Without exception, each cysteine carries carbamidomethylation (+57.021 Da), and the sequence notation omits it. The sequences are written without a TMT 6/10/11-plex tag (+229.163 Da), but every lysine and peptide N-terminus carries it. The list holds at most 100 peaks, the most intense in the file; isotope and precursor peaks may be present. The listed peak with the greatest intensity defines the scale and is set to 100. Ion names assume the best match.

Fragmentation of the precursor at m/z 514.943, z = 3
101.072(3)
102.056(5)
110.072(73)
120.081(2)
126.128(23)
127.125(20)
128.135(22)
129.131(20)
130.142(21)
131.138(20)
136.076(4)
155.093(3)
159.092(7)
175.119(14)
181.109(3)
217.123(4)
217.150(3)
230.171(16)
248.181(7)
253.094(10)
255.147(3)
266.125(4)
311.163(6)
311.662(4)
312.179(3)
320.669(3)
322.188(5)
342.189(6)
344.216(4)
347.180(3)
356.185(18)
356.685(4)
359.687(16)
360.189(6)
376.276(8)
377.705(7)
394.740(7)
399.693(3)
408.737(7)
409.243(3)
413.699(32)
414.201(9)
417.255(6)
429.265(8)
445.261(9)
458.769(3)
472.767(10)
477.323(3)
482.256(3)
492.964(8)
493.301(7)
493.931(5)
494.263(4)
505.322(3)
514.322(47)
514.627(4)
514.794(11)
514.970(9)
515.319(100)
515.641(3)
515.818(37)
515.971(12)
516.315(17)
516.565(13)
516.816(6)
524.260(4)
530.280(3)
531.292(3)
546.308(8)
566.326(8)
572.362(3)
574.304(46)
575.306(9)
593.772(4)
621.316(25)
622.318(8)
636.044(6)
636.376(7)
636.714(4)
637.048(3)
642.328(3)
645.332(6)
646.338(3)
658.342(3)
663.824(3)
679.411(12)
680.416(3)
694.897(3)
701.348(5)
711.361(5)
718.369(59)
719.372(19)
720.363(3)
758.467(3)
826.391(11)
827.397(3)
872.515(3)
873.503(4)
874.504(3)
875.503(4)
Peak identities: none
First choice: unknown

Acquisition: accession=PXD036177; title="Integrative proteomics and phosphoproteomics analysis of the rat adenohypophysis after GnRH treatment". The sample was prepared from Rattus norvegicus. Sample conditions: material: adenohypophysis; multiplexed conditions: negative control and GnRH (gonadorelin) treated. Enzyme: trypsin. The instrument was Q Exactive HF, and the fragmentation method was HCD.